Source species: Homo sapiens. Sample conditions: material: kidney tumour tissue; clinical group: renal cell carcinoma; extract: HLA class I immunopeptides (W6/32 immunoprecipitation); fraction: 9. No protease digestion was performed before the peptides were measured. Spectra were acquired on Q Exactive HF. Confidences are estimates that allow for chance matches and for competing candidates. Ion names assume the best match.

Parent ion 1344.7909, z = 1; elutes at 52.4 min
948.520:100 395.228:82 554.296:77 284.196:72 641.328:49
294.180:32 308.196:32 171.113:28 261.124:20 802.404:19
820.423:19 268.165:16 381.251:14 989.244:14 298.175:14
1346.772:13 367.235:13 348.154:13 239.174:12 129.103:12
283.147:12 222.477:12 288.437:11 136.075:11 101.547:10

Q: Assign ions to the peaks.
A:
294.180,y2
554.296,y4
641.328,y5
948.520,y8
171.113,b2
284.196,b3
129.103,y1-H2O
261.124,int(PY)
298.175,int(PLS)
308.196,int(LPP)
348.154,int(SPY)
395.228,int(PPLS)
136.075,imm(Y)

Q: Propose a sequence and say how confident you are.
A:
* AVILPPLSPYFK - 99%

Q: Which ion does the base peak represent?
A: It is y8 at m/z 948.520: the last 8 residues (PPLSPYFK), charge 1+.

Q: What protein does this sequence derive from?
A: NADH dehydrogenase [ubiquinone] 1 alpha subcomplex subunit 3 (NDUFA3, O95167), residues 29 to 40.

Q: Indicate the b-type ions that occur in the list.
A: b2 and b3.

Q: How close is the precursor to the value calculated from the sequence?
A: Theoretical m/z 1344.7926; mass error -1.3 ppm.